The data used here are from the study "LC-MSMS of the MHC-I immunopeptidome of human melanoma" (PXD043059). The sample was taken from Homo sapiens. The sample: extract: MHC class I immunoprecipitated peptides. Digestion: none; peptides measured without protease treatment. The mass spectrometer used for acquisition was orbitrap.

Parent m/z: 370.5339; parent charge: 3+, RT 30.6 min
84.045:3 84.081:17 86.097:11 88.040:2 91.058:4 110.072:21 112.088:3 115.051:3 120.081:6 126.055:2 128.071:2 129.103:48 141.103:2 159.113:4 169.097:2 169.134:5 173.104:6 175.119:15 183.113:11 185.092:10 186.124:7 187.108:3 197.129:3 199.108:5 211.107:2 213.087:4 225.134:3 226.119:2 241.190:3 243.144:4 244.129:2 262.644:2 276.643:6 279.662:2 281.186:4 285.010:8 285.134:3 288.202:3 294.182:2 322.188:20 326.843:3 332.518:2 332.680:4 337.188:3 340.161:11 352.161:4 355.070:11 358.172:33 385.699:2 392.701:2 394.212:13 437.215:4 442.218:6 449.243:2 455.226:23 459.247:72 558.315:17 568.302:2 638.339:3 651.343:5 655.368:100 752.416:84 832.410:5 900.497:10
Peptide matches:
1. GGKDPPVHFR (0.99)
Molecular formula: C50H76N16O13
From protein: Zinc finger protein 785 (ZNF785, A8K8V0)
Taxon: Homo sapiens
Neutral mass: 1108.580 Da
What each peak is: 84.081: immonium K-NH3; 88.040: immonium D; 110.072: immonium H; 112.088: immonium R-NH3; 115.051: b2; 120.081: immonium F; 169.134: internal PV-CO; 175.119: y1; 185.092: internal DP-CO; 186.124: internal GK; 197.129: internal PV; 213.087: internal DP; 225.134: b3-H2O; 226.119: b3-NH3; 243.144: b3; 244.129: internal KD; 276.643: b6 2+; 279.662: y4 2+; 285.134: internal HF; 294.182: internal PPV; 322.188: y2; 332.518: y8 3+; 340.161: b4-H2O; 358.172: b4; 385.699: b8-H2O 2+; 437.215: b5-H2O; 442.218: y3-NH3; 455.226: b5; 459.247: y3; 558.315: y4; 638.339: y5-NH3; 651.343: b7; 655.368: y5; 752.416: y6